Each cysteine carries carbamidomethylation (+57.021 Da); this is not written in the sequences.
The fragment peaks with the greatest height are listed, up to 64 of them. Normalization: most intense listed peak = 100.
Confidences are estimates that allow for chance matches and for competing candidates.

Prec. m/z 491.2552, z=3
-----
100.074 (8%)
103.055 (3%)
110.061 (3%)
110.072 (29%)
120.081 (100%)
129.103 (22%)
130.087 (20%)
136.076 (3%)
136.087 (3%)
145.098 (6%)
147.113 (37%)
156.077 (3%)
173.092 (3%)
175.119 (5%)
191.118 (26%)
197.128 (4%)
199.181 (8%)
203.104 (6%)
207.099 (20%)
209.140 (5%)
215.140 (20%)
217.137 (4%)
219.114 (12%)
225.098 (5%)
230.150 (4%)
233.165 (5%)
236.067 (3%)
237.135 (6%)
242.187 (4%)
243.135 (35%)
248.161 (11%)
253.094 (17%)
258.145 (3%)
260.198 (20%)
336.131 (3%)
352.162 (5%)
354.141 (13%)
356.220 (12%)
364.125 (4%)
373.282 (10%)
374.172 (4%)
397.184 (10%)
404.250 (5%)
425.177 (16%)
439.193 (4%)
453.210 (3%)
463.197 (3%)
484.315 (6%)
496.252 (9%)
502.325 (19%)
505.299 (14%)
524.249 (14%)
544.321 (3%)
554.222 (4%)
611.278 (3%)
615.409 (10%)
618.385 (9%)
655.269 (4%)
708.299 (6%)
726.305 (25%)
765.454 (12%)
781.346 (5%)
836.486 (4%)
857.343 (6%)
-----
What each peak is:
110.07,imm. H
129.10,y1-H2O
130.09,y1-NH3
145.10,a2
147.11,y1
173.09,b2
242.19,y2-H2O
260.20,y2
336.13,int(TDH-H2O)
352.16,int(DHV)
354.14,int(TDH)
356.22,int(IEL)
373.28,y3
374.17,int(MIE)
397.18,a4
425.18,b4
439.19,int(DHVS)
453.21,int(TDHV)
484.32,y4-H2O
496.25,a5
502.33,y4
524.25,b5
611.28,b6
615.41,y5
708.30,b7-H2O
726.31,b7
857.34,b8
Interpretation: ATDHVSDMIELIK
Confidence: 99%
Modified residues: none; Chemical formula: C63H106N16O22S; Precursor mass error: +3.4 ppm; Matched intensity: 45%; Backbone bonds with an ion: 10 of 12

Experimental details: Sample details: material: cell pellet. Digested with trypsin. Data were collected on Q Exactive.